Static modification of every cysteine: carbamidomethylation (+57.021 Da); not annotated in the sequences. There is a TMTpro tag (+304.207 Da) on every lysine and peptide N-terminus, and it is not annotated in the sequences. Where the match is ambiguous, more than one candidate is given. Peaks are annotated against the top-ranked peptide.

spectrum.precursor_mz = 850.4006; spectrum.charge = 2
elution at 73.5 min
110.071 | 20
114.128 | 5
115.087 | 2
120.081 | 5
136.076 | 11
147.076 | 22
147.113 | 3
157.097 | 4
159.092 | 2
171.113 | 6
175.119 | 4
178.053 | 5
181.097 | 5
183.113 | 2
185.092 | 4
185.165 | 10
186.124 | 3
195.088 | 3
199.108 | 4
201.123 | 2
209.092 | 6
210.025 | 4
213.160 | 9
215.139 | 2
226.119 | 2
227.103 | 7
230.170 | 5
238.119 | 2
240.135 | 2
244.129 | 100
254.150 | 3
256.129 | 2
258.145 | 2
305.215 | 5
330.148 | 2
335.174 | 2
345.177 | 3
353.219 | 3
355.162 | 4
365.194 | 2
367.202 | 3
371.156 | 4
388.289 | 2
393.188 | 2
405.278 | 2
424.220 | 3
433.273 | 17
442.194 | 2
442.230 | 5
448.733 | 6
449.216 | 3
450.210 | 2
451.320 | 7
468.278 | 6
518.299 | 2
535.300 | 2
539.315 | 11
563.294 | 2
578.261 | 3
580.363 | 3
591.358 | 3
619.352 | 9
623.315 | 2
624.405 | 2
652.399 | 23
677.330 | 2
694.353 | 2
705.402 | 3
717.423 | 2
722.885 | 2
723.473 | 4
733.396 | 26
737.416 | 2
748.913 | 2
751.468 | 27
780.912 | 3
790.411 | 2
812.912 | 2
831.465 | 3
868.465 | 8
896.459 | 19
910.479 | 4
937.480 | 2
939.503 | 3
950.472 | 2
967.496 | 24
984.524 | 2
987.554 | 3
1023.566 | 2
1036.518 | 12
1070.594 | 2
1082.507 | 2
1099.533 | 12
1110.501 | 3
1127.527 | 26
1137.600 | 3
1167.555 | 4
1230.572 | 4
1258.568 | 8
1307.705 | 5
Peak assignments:
* 147.076 = y1 +Q
* 244.129 = y2 +P
* 345.177 = y3 +T
* 442.230 = y4 +P
* 433.273 = b1 +Q
* 619.352 = b2 +W
* 733.396 = b3 +N
* 896.459 = b4 +Y
* 967.496 = b5 +A
* 1127.527 = b6 +C
* 1258.568 = b7 +M
* 226.119 = y2-H2O
* 227.103 = y2-NH3
* 424.220 = y4-H2O
* 950.472 = b5-NH3
* 1110.501 = b6-NH3
* 405.278 = a1
* 591.358 = a2
* 705.402 = a3
* 868.465 = a4
* 939.503 = a5
* 1099.533 = a6
* 1230.572 = a7
* 171.113 = int PT-CO
* 181.097 = int PT-H2O
* 199.108 = int PT
* 330.148 = int MPT
* 136.076 = Imm-Y
* 159.092 = Imm-W
* 305.215 = intact tag
Top hit: QWNYACMPTPQ [99%]
Chemical formula: C69[13C]7H111N17[15N]2O21S2
Mass error: +2.8 ppm
Explained intensity: 54%
Bond coverage: 10 of 10
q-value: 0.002
Protein: Dermatopontin (Dpt, Q9QZZ6)
Species: Mus musculus
Observed mass: 1698.787 Da
Cleavage: one end was not made by the enzyme

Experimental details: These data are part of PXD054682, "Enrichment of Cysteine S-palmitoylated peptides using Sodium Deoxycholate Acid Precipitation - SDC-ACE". The study covers Acyrthosiphon pisum and Mus musculus. Conditions of this sample: material: tissue membrane protein fraction (pooled TMT mix of six tissues); tmt channels: kidney, heart, brain, liver, brown adipose tissue, white adipose tissue (2 replicates each), tissue mixture; extract: SDC-ACE enriched de-palmitoylated peptides; method: TMTpro labelling, high pH RP fractionation, Orbitrap Exploris 480, HCD; fraction: high pH fraction 05. Enzyme: trypsin. The spectra were recorded with HCD fragmentation.